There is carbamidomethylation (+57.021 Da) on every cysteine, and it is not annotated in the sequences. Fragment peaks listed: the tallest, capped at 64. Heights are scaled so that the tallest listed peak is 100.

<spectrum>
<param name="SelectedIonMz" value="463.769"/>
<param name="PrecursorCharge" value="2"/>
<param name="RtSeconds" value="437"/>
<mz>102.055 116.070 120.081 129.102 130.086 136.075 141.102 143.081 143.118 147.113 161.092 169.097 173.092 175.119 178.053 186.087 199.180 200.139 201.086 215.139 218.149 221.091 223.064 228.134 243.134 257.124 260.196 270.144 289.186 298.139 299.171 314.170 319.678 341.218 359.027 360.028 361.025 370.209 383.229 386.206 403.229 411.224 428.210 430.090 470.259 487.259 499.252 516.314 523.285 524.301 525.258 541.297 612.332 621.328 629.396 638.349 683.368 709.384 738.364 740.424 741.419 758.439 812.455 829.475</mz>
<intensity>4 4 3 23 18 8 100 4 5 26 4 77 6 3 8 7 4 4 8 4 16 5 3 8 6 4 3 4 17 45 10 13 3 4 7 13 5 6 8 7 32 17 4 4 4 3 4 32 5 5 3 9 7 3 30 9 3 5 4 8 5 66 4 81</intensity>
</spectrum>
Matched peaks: 147.113 = y1, 218.149 = y2, 289.186 = y3, 403.229 = y4, 516.314 = y5, 629.396 = y6, 758.439 = y7, 829.475 = y8, 169.097 = b2, 298.139 = b3, 411.224 = b4, 524.301 = b5, 638.349 = b6, 709.384 = b7, 129.102 = y1-18, 130.086 = y1-17, 200.139 = y2-18, 386.206 = y4-17, 740.424 = y7-18, 741.419 = y7-17, 812.455 = y8-17, 621.328 = b6-17, 141.102 = a2, 270.144 = a3, 383.229 = a4, 143.081 = int(AA), 173.092 = int(AE-28), 186.087 = int(NA), 201.086 = int(AE), 215.139 = int(EI-28), 228.134 = int(IN), 243.134 = int(EI), 257.124 = int(NAA), 299.171 = int(INA), 314.170 = int(AEI), 341.218 = int(IIN), 370.209 = int(INAA), 470.259 = int(EIIN), 102.055 = imm E
Hits:
#1 PAEIINAAK | 99%
Theoretical neutral mass: 925.5233 Da
Explained intensity: 86%
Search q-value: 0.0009
Protein: Probable cycloartenol-C-24-methyltransferase 1 (smt1, Q54I98)
Location: 249-257
Species: Dictyostelium discoideum
Precursor neutral mass: 925.523 Da
Residues whose order the peaks leave open: none

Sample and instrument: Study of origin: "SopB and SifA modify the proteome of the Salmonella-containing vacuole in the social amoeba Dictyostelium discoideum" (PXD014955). Species in the dataset: Dictyostelium discoideum and Salmonella enterica subsp. enterica serovar Typhimurium str. 14028S. The sample: fraction: gel slice 7. Proteins were proteolysed with trypsin. Data were collected with HCD fragmentation on Q Exactive.